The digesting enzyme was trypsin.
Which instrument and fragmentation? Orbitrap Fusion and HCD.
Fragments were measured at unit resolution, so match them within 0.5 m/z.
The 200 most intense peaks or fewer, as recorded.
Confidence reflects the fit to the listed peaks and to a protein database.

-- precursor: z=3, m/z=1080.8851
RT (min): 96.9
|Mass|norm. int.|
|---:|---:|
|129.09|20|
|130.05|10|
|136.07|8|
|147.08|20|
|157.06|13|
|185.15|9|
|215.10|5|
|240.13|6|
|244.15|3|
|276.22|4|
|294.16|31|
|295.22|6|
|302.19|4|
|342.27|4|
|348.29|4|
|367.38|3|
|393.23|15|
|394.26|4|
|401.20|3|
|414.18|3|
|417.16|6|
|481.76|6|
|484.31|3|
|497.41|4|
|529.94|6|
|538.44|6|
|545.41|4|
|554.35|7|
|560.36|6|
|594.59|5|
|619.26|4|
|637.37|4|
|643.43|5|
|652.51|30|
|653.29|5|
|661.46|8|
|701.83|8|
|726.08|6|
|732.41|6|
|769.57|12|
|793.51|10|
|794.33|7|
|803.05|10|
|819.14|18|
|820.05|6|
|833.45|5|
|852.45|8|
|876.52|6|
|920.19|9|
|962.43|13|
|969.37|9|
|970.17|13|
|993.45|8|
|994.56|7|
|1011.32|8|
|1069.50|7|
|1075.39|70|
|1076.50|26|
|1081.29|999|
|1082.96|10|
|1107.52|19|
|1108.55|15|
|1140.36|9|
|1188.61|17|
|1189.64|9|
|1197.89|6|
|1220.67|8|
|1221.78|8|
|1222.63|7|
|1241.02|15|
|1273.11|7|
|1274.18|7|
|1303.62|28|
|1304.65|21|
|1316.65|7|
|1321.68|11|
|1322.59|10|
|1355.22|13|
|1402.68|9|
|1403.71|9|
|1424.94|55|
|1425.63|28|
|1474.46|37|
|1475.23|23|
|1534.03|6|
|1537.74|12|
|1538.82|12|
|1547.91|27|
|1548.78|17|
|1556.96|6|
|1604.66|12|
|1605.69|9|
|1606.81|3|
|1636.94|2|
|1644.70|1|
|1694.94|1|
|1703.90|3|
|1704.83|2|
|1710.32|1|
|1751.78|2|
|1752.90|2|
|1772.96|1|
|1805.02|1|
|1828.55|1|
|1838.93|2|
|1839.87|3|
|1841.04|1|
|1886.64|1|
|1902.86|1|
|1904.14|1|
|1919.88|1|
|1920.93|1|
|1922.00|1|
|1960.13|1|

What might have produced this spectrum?
AIYSQRNELLDVSDVSETINSIREDVFK (99%)

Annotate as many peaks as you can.
y1-H2O = 129.09; Y immonium = 136.07; y1 = 147.08; a2 = 157.06; b2 = 185.15; y2-H2O = 276.22; y2 = 294.16; b3 = 348.29; y3 = 393.23; y3 isotope = 394.26; b8++ = 481.76; y8++ = 497.41; b9++ = 538.44; y9++ = 554.35; y5-H2O = 619.26; y5 = 637.37; b11++ = 652.51; y11++ = 661.46; b12++ = 701.83; y12++ = 726.08; y13++ = 769.57; y6 = 793.51; y6 isotope = 794.33; b14++ = 803.05; y14++ = 819.14; b7 = 833.45; b15++ = 852.45; y15++ = 876.52; y16++ = 920.19; b8 = 962.43; y17++ = 969.37; y8 = 993.45; b18++ = 1011.32; y9 = 1107.52; y9 isotope = 1108.55; y20++ = 1140.36; b10 = 1188.61; b10 isotope = 1189.64; y10 = 1220.67; y10 isotope = 1221.78; b11 = 1303.62; y11 = 1321.68; y11 isotope = 1322.59; b12 = 1402.68; y24++ = 1403.71; b25++ = 1424.94; b26++ = 1474.46; y13 = 1537.74; y13 isotope = 1538.82; b27++ = 1547.91; b14 = 1604.66; b14 isotope = 1605.69; y14 = 1636.94; b15 = 1703.90; b15 isotope = 1704.83; y15 = 1751.78; y15 isotope = 1752.90; y16 = 1838.93; y16 isotope = 1839.87; b17 = 1919.88; y17-NH3 = 1920.93; y17-NH3 isotope = 1922.00

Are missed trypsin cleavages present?
2 altogether: after R6 and R23.

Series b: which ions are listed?
b2, b3, b7, b8, b9, b10, b11, b12, b14, b15, b17, b18, b25, b26 and b27.

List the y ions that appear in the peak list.
y1, y2, y3, y5, y6, y8, y9, y10, y11, y12, y13, y14, y15, y16, y17, y20 and y24.